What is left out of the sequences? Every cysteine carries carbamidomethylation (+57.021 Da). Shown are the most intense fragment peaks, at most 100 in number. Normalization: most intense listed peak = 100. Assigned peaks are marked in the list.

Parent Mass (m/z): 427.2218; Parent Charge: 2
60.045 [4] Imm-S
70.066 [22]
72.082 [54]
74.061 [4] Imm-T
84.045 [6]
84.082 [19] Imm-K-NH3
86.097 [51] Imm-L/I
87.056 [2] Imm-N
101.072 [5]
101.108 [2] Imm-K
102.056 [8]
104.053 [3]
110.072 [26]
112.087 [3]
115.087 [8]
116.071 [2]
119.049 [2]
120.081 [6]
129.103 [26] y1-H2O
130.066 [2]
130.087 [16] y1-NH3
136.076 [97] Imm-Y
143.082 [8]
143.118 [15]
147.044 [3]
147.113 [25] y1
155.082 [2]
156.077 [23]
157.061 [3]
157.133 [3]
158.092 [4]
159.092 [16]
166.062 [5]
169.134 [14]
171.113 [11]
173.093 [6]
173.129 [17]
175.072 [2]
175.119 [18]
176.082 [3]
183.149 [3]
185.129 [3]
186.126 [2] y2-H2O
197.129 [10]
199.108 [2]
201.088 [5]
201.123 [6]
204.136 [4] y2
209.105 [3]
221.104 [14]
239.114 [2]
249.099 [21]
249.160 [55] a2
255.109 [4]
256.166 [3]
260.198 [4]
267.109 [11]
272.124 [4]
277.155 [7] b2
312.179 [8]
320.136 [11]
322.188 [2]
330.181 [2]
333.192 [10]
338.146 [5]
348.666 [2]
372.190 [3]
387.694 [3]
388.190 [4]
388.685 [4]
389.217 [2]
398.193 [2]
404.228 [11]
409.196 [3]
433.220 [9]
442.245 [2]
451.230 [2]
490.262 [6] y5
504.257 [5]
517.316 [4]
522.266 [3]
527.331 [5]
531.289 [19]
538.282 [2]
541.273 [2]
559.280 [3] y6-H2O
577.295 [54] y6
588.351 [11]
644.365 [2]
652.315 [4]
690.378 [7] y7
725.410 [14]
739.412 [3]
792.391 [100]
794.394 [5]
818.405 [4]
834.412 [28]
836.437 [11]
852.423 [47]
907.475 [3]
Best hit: YISNTAGK
Estimated probability: 95%
Theoretical neutral mass: 852.4341 Da
Intensity explained: 34%
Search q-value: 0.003
Residues whose order the peaks leave open: N4-A6

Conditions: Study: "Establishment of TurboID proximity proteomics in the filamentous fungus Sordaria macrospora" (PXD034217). The origin of the sample is Sordaria macrospora. Recorded for this sample: material: mycelium; medium: Sordaria Westergaard's medium with 50 nM biotin and 40 mg/L arginine; time: 4 days growth; treatment: biotin boost 10 µM, 30 min; extract: biotin affinity purification (Strep-Tactin). The digestion used trypsin. Instrument used: Q Exactive HF. Fragments with a clear isotope pattern were recalculated as singly charged ions.